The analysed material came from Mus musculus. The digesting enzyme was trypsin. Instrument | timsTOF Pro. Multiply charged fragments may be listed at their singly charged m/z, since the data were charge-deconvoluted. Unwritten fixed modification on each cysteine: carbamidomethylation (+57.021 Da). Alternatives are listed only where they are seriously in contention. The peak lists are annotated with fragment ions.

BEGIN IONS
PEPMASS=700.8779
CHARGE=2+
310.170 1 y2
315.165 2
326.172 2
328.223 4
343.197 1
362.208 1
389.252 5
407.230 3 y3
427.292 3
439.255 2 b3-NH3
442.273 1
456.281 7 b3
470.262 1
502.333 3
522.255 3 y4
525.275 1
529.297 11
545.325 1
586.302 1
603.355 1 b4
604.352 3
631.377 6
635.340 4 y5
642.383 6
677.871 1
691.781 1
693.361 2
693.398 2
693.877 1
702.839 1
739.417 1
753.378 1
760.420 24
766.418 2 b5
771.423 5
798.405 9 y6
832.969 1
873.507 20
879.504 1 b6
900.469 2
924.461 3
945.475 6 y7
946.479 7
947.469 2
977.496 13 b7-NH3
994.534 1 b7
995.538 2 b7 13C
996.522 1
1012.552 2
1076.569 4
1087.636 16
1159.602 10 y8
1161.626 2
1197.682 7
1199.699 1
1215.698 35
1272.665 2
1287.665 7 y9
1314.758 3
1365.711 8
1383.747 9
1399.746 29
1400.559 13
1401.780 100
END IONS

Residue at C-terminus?
K = lysine.

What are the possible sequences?
LQK[+86.0368]FYIDPYK
P(correct): 0.90

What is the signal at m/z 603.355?
The annotation at m/z 603.355 is b4, which stands for the first 4 residues (LQKF), charge 1+.